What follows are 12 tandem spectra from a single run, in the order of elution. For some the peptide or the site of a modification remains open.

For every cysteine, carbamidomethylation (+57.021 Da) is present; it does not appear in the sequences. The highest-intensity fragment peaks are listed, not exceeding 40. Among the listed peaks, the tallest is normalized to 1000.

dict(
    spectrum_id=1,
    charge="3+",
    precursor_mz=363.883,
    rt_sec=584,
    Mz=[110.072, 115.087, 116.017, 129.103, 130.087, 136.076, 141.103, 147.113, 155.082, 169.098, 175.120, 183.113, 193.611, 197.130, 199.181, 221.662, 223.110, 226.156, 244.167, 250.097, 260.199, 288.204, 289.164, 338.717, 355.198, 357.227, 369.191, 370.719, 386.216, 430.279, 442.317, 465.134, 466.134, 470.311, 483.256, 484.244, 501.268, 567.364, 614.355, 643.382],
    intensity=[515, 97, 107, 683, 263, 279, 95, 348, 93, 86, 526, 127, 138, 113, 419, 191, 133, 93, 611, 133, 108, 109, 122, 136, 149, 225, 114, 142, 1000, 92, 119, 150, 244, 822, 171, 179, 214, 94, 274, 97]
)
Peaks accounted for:
  175.120 y1
  289.164 y2
  386.216 y3
  193.611 y3++
  357.227 b3
  470.311 b4
  567.364 b5
  369.191 y3-NH3
  442.317 a4
  110.072 Imm-H
Call: SR[Methyl]VLPHPNR
Match confidence: 0.85
Also possible: -

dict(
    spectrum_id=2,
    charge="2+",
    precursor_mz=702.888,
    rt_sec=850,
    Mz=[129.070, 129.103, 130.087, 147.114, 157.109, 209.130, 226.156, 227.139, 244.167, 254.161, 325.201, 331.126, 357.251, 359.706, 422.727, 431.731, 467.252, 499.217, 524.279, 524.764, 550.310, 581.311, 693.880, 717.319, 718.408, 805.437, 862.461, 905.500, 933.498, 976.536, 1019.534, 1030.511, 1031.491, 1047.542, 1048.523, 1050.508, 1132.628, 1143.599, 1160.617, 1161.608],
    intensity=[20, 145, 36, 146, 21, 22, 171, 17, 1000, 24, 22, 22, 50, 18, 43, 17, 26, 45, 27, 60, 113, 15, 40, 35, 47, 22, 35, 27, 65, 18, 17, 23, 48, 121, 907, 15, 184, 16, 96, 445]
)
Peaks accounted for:
  147.114 y1
  244.167 y2
  357.251 y3
  254.161 b2
  325.201 b3
  550.310 b5
  718.408 b7
  359.706 b7++
  805.437 b8
  862.461 b9
  431.731 b9++
  933.498 b10
  467.252 b10++
  1048.523 b11
  524.764 b11++
  1161.608 b12
  581.311 b12++
  129.103 y1-H2O
  130.087 y1-NH3
  226.156 y2-H2O
  227.139 y2-NH3
  422.727 b9-H2O++
  1030.511 b11-H2O
  1031.491 b11-NH3
  1143.599 b12-H2O
  905.500 a10
  693.880 precursor-H2O++
  331.126 int SGAN[Deamidated]
  499.217 int PASGAN[Deamidated]
Call: RPAPQPASGAN[Deamidated]IPK
Match confidence: 0.99
Also possible: -

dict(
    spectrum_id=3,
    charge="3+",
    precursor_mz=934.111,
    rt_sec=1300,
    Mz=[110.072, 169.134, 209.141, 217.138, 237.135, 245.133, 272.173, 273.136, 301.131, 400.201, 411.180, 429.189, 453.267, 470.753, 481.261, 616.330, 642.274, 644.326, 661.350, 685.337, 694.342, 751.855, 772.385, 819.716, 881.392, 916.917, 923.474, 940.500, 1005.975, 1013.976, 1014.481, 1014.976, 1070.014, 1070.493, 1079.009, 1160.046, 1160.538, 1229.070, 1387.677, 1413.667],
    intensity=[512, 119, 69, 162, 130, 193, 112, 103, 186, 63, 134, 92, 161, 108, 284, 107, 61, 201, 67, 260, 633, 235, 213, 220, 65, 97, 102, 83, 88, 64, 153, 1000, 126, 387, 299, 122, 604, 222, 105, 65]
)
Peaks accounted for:
  272.173 y2
  940.500 y8
  470.753 y8++
  1387.677 y12
  694.342 y12++
  751.855 y13++
  881.392 y16++
  916.917 y17++
  1014.976 y19++
  1079.009 y20++
  1160.538 y21++
  1229.070 y22++
  819.716 y22+++
  245.133 b2
  481.261 b4
  644.326 b5
  772.385 b6
  923.474 y8-NH3
  685.337 y12-H2O++
  1005.975 y19-H2O++
  1070.493 y20-NH3++
  217.138 a2
  453.267 a4
  616.330 a5
  209.141 int VH-CO
  237.135 int VH
  273.136 int HY-CO
  301.131 int HY
  400.201 int VHY
  429.189 int HYQ
  110.072 Imm-H
Call: LMVHYQPVAGSDDW[Oxidation]GSTPTEQGRPR
Match confidence: 0.35
Also possible: -

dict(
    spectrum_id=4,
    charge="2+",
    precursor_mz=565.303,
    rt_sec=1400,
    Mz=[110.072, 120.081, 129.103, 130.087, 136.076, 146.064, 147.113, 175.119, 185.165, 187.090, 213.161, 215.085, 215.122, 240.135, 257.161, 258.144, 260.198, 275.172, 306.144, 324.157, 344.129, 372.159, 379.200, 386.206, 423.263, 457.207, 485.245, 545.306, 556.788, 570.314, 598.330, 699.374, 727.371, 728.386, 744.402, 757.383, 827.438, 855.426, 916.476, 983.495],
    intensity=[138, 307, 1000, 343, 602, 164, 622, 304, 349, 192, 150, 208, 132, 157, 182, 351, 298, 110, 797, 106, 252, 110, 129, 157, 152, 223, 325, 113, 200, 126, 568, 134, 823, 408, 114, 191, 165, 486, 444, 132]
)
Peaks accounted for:
  147.113 y1
  275.172 y2
  372.159 b3
  485.245 b4
  598.330 b5
  727.371 b6
  855.426 b7
  983.495 b8
  129.103 y1-H2O
  130.087 y1-NH3
  257.161 y2-H2O
  258.144 y2-NH3
  386.206 y3-NH3
  699.374 a6
  827.438 a7
  556.788 precursor-NH3++
Call: M[Oxidation]LE[Dehydrated]ILEQQK
Match confidence: 0.85
Also possible: -

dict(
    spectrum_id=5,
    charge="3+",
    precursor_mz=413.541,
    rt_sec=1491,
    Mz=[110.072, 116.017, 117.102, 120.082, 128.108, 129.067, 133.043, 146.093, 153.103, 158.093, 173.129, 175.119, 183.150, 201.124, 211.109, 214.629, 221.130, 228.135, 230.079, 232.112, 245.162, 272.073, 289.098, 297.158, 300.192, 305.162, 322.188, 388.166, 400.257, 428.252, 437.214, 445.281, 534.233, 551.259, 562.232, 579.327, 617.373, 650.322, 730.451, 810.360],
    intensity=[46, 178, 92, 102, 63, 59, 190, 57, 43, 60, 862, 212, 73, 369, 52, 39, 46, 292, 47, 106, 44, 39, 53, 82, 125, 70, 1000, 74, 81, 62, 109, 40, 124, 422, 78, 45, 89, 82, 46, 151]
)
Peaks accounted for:
  175.119 y1
  322.188 y2
  437.214 y3
  551.259 y4
  650.322 y5
  810.360 y6
  201.124 b2
  300.192 b3
  428.252 b4
  158.093 y1-NH3
  305.162 y2-NH3
  534.233 y4-NH3
  173.129 a2
  400.257 a4
  228.135 int VQ
  230.079 int ND
  289.098 int QC
  388.166 int VQC
  120.082 Imm-F
  133.043 Imm-C(cam)
Call: SIVQCVNDFR via the M+1 peak
Match confidence: 0.99
Also possible: -

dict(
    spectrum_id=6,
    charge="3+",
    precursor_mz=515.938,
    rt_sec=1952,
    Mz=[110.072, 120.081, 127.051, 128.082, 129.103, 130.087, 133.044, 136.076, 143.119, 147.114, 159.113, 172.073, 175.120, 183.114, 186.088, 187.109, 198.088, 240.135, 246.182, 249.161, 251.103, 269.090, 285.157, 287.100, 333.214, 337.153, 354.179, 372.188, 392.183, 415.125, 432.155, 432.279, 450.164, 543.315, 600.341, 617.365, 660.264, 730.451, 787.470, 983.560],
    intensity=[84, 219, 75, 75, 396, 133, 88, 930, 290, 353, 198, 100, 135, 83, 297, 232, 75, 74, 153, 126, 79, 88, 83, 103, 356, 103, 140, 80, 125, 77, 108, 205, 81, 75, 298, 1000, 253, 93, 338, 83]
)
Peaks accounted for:
  147.114 y1
  246.182 y2
  333.214 y3
  432.279 y4
  617.365 y6
  730.451 y7
  787.470 y8
  983.560 y10
  172.073 b2
  287.100 b3
  450.164 b4
  660.264 b6
  129.103 y1-H2O
  130.087 y1-NH3
  543.315 y5-NH3
  600.341 y6-NH3
  269.090 b3-H2O
  432.155 b4-H2O
  159.113 int VS-CO
  186.088 int GQ
  187.109 int VS
  285.157 int GQV
  372.188 int GQVS
  392.183 int DYL
  136.076 Imm-Y
Call: NGDYLD[Dehydrated]VGIGQVSVK
Match confidence: 0.85
Also possible: -

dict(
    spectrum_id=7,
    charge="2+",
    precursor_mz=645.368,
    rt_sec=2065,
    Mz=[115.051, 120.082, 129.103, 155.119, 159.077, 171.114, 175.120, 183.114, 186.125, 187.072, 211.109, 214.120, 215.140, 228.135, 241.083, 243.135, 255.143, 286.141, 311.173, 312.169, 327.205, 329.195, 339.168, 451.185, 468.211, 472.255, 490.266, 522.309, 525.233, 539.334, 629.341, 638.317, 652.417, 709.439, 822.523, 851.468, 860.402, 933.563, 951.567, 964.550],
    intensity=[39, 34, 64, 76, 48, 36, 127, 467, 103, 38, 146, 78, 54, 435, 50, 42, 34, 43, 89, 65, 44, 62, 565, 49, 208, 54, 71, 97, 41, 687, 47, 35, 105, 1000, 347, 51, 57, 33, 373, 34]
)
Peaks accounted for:
  175.120 y1
  329.195 y3
  539.334 y5
  652.417 y6
  709.439 y7
  822.523 y8
  951.567 y9
  211.109 b2
  339.168 b3
  468.211 b4
  638.317 b6
  255.143 y2-NH3
  312.169 y3-NH3
  522.309 y5-NH3
  933.563 y9-H2O
  451.185 b4-NH3
  183.114 a2
  311.173 a3
  171.114 int IG
  215.140 int EI-CO
  243.135 int EI
Call: D[Dehydrated]LQEIGIPLGPR
Match confidence: 0.90
Also possible: -

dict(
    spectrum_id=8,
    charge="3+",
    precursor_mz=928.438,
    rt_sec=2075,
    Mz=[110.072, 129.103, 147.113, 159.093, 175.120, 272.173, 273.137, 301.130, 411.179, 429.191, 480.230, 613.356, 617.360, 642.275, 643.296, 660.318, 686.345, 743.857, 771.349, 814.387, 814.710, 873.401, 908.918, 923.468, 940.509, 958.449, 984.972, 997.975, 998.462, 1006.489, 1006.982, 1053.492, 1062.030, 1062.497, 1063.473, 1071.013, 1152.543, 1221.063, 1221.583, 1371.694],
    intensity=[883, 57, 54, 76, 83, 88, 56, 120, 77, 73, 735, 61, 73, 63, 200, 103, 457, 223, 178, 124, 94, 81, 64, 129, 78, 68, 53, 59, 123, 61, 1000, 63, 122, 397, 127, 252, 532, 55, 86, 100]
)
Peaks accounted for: -
Call: no confident match

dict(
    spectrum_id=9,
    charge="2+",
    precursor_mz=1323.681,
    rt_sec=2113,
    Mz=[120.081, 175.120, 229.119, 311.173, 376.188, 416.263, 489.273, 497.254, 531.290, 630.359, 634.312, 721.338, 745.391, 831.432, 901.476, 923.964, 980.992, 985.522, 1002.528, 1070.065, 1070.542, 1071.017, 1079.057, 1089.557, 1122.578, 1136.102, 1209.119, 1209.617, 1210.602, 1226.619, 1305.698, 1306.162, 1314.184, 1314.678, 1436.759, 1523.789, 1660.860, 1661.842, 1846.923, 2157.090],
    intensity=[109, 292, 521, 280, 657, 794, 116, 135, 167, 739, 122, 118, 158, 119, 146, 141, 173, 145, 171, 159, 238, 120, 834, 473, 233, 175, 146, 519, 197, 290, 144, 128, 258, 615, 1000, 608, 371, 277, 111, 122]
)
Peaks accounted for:
  175.120 y1
  416.263 y3
  531.290 y4
  630.359 y5
  745.391 y6
  901.476 y8
  1002.528 y9
  1089.557 y10
  1226.619 y11
  1436.759 y13
  1523.789 y14
  1660.860 y15
  1846.923 y16
  923.964 y16++
  980.992 y17++
  2157.090 y19
  1079.057 y19++
  1209.119 y21++
  229.119 b2
  376.188 b3
  489.273 b4
  985.522 b8
  1122.578 b9
  1209.617 b10
  1070.542 y19-NH3++
  1314.184 precursor-H2O++
  1314.678 precursor-NH3++
  311.173 int PVN
  497.254 int PVNW
  634.312 int PVNWH
  120.081 Imm-F
Call: VEFLPVNWHSPLHSTGVDVDLQR via the M+1 peak
Match confidence: 0.99
Also possible: -

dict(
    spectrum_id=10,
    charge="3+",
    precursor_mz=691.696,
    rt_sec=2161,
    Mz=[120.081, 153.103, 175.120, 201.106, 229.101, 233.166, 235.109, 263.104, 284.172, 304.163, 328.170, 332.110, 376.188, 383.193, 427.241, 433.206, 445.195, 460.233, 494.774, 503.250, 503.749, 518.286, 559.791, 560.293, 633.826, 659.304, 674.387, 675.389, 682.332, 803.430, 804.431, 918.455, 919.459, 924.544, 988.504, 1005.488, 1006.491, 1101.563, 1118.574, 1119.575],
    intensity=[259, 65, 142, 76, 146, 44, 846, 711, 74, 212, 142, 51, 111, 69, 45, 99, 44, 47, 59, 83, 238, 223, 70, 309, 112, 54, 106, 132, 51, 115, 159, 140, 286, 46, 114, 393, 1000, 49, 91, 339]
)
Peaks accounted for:
  284.172 y2
  518.286 y4
  494.774 y8++
  988.504 y17++
  229.101 b2
  328.170 b3
  427.241 b4
  924.544 y8-CH4SO
  201.106 a2
  120.081 Imm-F
Call: PMVVPGVEFEPM[Oxidation]LIPHHK
Match confidence: 0.80
Also possible: -

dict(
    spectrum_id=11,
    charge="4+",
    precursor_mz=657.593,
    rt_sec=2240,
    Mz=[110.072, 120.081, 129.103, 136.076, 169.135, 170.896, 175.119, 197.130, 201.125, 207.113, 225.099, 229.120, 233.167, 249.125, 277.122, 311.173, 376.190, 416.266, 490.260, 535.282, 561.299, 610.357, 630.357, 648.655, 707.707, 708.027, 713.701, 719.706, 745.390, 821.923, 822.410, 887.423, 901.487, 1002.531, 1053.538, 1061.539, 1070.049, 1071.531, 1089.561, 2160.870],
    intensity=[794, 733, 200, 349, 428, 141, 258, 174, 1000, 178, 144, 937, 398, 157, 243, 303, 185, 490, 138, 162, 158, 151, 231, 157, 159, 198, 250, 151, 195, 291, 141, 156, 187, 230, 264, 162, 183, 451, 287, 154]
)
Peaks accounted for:
  175.119 y1
  416.266 y3
  630.357 y5
  745.390 y6
  901.487 y8
  1002.531 y9
  1089.561 y10
  821.923 y15++
  1070.049 y19++
  713.701 y19+++
  229.120 b2
  376.190 b3
  1061.539 y19-NH3++
  201.125 a2
  169.135 int PV-CO
  197.130 int PV
  225.099 int HS
  249.125 int EF-CO
  277.122 int EF
  311.173 int PVN
  110.072 Imm-H
  120.081 Imm-F
Call: VEFLPVNWHS[Dehydrated]PLHSTGVDVDLQR
Match confidence: 0.75
Also possible: VEFLPVNWHSPLHS[Dehydrated]TGVDVDLQR (confidence 0.05)
Same sequence; the site is what is uncertain.

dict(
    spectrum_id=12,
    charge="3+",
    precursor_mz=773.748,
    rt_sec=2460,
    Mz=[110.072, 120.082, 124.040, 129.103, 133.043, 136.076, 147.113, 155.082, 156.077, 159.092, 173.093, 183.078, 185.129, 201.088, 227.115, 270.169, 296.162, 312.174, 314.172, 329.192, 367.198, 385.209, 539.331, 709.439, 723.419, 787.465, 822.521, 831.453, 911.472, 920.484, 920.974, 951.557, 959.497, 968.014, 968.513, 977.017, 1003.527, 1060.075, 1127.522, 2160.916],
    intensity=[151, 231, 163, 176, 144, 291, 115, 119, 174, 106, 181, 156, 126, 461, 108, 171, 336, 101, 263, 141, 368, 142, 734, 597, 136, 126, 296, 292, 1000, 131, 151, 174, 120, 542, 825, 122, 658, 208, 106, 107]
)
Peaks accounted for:
  329.192 y3
  539.331 y5
  270.169 y5++
  709.439 y7
  822.521 y8
  951.557 y9
  723.419 y13++
  831.453 y15++
  911.472 y16++
  968.014 y17++
  1003.527 y18++
  1060.075 y19++
  201.088 b2
  314.172 b3
  385.209 b4
  1127.522 b10
  959.497 y17-NH3++
  183.078 b2-H2O
  296.162 b3-H2O
  367.198 b4-H2O
  173.093 a2
  155.082 int GP
  185.129 int AL
  133.043 Imm-C(cam)
  968.513 y17++ isotope
Call: EALALCTDRD[Dehydrated]LQEIGIPLGPR
Match confidence: 0.80
Also possible: -

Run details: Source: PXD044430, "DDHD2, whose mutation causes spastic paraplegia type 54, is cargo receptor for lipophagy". Sampled organism(s): Homo sapiens. Sample details: strain: 293T; material: cell lysate; genotype: FLAG-DDHD2 overexpression; treatment: oleic acid; extract: anti-FLAG immunoprecipitation. Cleaved with trypsin. The mass spectrometer used was Orbitrap Fusion Lumos, with HCD as the fragmentation method.